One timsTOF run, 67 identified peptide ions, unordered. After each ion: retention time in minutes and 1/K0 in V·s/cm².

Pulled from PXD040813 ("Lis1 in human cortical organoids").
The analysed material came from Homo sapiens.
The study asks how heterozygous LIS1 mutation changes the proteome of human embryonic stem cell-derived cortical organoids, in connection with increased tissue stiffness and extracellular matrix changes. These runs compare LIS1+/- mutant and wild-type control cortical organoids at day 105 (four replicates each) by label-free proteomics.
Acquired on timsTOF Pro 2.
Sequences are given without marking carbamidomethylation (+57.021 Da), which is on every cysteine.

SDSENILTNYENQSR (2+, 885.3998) RT 40.5 min; 1/K0 = 1.029
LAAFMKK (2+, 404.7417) RT 11.9 min; 1/K0 = 0.727
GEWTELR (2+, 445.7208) RT 27.6 min; 1/K0 = 0.742
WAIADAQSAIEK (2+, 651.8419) RT 48.6 min; 1/K0 = 0.887
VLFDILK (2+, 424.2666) RT 59.1 min; 1/K0 = 0.747
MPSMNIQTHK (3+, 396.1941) RT 20.2 min; 1/K0 = 0.688
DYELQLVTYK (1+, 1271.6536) RT 55.3 min; 1/K0 = 1.508
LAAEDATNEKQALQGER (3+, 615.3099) RT 23.5 min; 1/K0 = 0.845
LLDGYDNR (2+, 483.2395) RT 22.9 min; 1/K0 = 0.798
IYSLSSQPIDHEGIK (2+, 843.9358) RT 38.5 min; 1/K0 = 1.068
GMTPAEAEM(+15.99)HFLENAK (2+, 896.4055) RT 48.6 min; 1/K0 = 1.107
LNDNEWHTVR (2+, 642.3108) RT 19.6 min; 1/K0 = 0.933
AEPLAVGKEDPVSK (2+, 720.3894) RT 24.7 min; 1/K0 = 0.984
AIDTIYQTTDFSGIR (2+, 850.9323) RT 57.7 min; 1/K0 = 1.037
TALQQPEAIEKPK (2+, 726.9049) RT 20.9 min; 1/K0 = 0.976
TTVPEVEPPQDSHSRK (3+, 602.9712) RT 17.2 min; 1/K0 = 0.828
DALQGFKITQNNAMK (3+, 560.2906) RT 43.3 min; 1/K0 = 0.770
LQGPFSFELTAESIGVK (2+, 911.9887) RT 76.1 min; 1/K0 = 1.071
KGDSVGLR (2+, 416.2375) RT 4.0 min; 1/K0 = 0.746
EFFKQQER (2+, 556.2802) RT 11.4 min; 1/K0 = 0.847
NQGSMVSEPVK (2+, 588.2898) RT 16.7 min; 1/K0 = 0.879
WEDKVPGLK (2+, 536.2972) RT 31.4 min; 1/K0 = 0.838
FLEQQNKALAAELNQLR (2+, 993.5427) RT 59.3 min; 1/K0 = 1.130
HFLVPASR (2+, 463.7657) RT 17.9 min; 1/K0 = 0.796
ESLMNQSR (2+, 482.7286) RT 10.1 min; 1/K0 = 0.801
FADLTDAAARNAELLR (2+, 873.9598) RT 54.2 min; 1/K0 = 1.140
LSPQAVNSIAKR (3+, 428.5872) RT 22.6 min; 1/K0 = 0.725
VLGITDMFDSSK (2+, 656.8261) RT 62.8 min; 1/K0 = 0.952
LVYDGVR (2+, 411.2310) RT 21.6 min; 1/K0 = 0.739
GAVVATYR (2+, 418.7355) RT 12.7 min; 1/K0 = 0.755
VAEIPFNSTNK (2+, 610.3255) RT 32.8 min; 1/K0 = 0.873
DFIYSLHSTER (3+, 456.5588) RT 39.8 min; 1/K0 = 0.755
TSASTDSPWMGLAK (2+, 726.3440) RT 47.4 min; 1/K0 = 0.951
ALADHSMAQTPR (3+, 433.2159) RT 13.7 min; 1/K0 = 0.731
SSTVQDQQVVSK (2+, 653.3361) RT 11.1 min; 1/K0 = 0.890
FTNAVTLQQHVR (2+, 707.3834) RT 25.4 min; 1/K0 = 0.980
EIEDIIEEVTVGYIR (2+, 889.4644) RT 91.8 min; 1/K0 = 1.056
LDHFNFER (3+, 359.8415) RT 28.0 min; 1/K0 = 0.678
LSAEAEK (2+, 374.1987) RT 3.3 min; 1/K0 = 0.679
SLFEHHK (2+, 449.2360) RT 3.9 min; 1/K0 = 0.765
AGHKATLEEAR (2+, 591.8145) RT 3.0 min; 1/K0 = 0.850
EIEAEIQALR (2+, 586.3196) RT 45.7 min; 1/K0 = 0.861
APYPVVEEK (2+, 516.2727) RT 23.1 min; 1/K0 = 0.831
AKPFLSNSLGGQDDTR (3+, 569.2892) RT 29.7 min; 1/K0 = 0.794
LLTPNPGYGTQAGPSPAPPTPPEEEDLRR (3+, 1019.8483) RT 50.8 min; 1/K0 = 1.014
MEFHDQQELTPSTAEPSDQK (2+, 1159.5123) RT 34.3 min; 1/K0 = 1.192
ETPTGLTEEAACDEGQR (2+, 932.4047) RT 31.4 min; 1/K0 = 1.040
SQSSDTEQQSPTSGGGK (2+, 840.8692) RT 3.6 min; 1/K0 = 0.941
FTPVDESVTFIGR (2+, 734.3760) RT 58.3 min; 1/K0 = 0.946
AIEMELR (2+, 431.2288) RT 30.9 min; 1/K0 = 0.762
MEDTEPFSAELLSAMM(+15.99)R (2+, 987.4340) RT 75.2 min; 1/K0 = 1.109
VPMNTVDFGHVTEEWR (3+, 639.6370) RT 56.4 min; 1/K0 = 0.859
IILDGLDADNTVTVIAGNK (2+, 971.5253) RT 67.6 min; 1/K0 = 1.096
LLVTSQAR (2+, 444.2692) RT 15.9 min; 1/K0 = 0.764
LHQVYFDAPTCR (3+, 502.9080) RT 32.5 min; 1/K0 = 0.748
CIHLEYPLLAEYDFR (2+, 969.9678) RT 76.3 min; 1/K0 = 1.110
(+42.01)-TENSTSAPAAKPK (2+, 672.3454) RT 8.9 min; 1/K0 = 0.965
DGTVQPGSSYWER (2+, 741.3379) RT 36.3 min; 1/K0 = 0.952
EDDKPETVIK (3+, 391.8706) RT 12.6 min; 1/K0 = 0.721
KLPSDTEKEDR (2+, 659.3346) RT 3.7 min; 1/K0 = 0.901
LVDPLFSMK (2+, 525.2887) RT 59.4 min; 1/K0 = 0.827
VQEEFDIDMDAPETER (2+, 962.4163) RT 53.3 min; 1/K0 = 1.075
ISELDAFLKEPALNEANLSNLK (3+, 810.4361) RT 75.7 min; 1/K0 = 0.896
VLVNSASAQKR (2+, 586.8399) RT 7.0 min; 1/K0 = 0.869
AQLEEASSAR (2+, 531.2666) RT 8.6 min; 1/K0 = 0.797
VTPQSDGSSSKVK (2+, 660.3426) RT 2.9 min; 1/K0 = 0.930
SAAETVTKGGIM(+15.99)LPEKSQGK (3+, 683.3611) RT 25.3 min; 1/K0 = 0.920